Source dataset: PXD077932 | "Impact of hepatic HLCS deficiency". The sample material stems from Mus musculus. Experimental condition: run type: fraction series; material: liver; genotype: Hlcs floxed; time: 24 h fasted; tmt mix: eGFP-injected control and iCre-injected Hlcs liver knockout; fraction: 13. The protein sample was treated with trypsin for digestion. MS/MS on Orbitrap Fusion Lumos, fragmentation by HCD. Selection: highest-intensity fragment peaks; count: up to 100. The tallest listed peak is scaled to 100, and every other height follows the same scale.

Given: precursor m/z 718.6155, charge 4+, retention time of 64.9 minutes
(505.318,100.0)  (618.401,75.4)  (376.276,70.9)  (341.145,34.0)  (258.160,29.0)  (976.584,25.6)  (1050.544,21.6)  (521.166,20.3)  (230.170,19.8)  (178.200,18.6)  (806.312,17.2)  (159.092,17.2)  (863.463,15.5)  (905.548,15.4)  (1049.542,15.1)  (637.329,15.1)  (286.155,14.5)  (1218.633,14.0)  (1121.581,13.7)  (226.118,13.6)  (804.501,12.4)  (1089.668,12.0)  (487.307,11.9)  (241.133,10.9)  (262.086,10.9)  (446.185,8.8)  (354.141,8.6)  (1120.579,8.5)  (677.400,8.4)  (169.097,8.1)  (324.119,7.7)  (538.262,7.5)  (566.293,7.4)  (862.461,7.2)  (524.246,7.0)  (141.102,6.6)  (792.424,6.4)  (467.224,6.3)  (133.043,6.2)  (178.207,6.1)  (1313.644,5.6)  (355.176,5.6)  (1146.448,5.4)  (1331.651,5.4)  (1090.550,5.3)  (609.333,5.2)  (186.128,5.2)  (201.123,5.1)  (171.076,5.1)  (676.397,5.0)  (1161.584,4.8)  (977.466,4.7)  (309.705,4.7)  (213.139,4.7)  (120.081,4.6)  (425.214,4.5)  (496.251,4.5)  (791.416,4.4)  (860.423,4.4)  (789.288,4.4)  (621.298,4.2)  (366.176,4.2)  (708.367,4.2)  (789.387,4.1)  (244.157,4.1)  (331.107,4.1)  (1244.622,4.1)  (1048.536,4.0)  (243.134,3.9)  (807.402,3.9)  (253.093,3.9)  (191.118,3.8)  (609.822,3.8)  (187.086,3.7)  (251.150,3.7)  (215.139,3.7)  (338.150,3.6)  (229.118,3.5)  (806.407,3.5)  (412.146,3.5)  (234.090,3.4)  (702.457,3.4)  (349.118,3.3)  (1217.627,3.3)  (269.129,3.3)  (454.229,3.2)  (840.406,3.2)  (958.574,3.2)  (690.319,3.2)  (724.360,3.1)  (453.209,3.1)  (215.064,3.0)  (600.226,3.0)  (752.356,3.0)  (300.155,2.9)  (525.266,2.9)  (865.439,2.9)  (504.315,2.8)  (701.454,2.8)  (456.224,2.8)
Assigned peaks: 376.276 y1, 505.318 y2, 618.401 y3, 309.705 y3++, 804.501 y5, 905.548 y6, 976.584 y7, 1089.668 y8, 286.155 b2, 446.185 b3, 806.312 b7, 1146.448 b10, 487.307 y2-H2O, 244.157 y2-H2O++, 958.574 y7-H2O, 258.160 a2, 201.123 VT internal, 215.139 LE-CO internal, 226.118 PQ internal, 229.118 DL internal, 234.090 C(cam)T-CO internal, 243.134 LE internal, 251.150 HL internal, 253.093 DH internal, 262.086 C(cam)T internal, 300.155 DLA internal, 331.107 C(cam)TS-H2O internal, 341.145 DPQ internal, 349.118 C(cam)TS internal, 354.141 TDH internal, 366.176 DHL internal, 453.209 VTDH internal, 454.229 PQDL internal, 467.224 TDHL internal, 525.266 PQDLA internal, 133.043 C(cam) immonium, 159.092 W immonium, 230.170 cleaved tag
Top candidate: WVC(cam)TSGDPQDLAVTDHLATSVLEK(tmt) (good, 90%)
Modifications: carbamidomethylation on C3 and a TMT 6/10/11-plex tag on K24 | Monoisotopic mass: 2870.4323 Da | Explained intensity: 59% | Bonds covered: 11 of 23 | From protein: Urocanate hydratase (Uroc1, Q8VC12) | Taxon: Mus musculus | Measured neutral mass: 2870.433 Da | Order not shown by the fragments: W1-V2, T4-D7, P8-D10, L11-H16, S20-V21